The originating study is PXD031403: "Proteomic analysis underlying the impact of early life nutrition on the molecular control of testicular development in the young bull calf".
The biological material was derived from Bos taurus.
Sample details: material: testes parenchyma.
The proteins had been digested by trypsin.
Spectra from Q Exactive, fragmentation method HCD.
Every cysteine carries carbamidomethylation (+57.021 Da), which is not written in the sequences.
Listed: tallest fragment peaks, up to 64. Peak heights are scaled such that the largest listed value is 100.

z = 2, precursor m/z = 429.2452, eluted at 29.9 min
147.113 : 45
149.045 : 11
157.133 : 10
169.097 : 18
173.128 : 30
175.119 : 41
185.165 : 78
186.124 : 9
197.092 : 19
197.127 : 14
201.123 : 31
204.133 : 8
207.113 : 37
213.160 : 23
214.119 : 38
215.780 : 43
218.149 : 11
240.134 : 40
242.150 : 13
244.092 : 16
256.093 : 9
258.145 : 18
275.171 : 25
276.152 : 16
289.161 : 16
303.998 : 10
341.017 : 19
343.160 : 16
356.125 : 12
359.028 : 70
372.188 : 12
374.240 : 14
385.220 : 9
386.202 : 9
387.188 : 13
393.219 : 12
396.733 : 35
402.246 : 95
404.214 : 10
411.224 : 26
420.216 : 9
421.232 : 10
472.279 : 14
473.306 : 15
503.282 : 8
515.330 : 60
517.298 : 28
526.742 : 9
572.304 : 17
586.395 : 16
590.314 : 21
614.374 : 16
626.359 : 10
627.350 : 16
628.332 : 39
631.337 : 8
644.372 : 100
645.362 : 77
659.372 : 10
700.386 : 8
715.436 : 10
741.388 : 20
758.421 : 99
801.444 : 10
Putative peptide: VNEILNR - 0.99
Mods: none
Molecular formula: C36H64N12O12
Theoretical neutral mass: 856.4767 Da
Share of listed intensity explained: 34%
Backbone bonds with an ion: 6 of 6
Precursor neutral mass: 856.476 Da
Ion assignments: 175.119 y(1); 186.124 a(2); 197.092 b(2)-17; 214.119 b(2); 289.161 y(2); 343.160 b(3); 385.220 y(3)-17; 402.246 y(3); 515.330 y(4); 626.359 y(5)-18; 627.350 y(5)-17; 644.372 y(5); 741.388 y(6)-17; 758.421 y(6)